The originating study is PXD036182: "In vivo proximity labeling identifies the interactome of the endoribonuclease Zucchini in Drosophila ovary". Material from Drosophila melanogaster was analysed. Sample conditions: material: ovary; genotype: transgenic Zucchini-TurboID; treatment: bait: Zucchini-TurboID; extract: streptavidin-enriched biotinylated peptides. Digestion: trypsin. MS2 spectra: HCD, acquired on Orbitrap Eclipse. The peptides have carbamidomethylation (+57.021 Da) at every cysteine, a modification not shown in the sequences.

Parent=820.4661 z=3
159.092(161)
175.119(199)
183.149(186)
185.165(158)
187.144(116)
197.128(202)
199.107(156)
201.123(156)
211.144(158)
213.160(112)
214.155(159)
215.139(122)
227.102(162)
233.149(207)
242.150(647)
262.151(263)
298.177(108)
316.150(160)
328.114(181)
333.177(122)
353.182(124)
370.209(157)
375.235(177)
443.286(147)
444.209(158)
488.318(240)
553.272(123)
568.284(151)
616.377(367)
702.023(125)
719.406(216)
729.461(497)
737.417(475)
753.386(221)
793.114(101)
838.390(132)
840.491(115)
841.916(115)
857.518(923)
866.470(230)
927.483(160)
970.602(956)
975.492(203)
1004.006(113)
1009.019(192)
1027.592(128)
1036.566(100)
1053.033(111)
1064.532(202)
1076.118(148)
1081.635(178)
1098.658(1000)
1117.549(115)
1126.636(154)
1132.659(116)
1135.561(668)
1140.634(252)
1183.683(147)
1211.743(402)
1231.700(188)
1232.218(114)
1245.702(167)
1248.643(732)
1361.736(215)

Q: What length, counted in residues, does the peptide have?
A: 22 residues.

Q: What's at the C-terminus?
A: Residue: arginine (R).

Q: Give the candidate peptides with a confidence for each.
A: SPLPQTLPDDAIIQIQLQLLSR - 99%

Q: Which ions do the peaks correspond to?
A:
mz,ion
175.12,y1
183.15,int(PL-CO)
187.14,int(TL-CO)
197.13,int(TL-H2O)
201.12,int(LS)
211.14,int(PL)
214.16,int(IQ-CO)
215.14,int(TL)
242.15,int(IQ)
262.15,y2
298.18,b3
328.11,int(PDD)
370.21,int(QIQ)
375.24,y3
488.32,y4
616.38,y5
719.41,b7-H2O
729.46,y6
737.42,b7
840.49,y7-NH3
857.52,y7
970.60,y8
1064.53,b10
1081.64,y9-NH3
1098.66,y9
1117.55,b11-H2O
1135.56,b11
1211.74,y10
1248.64,b12
1361.74,b13

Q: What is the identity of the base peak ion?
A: The ion at m/z 1098.658 is y9, corresponding to the last 9 residues (QIQLQLLSR), charge 1+.

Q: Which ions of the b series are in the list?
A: b3, b7, b10, b11, b12 and b13.

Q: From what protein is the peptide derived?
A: FI18256p1 (Pop1, Q7KVW2), residues 641 to 662.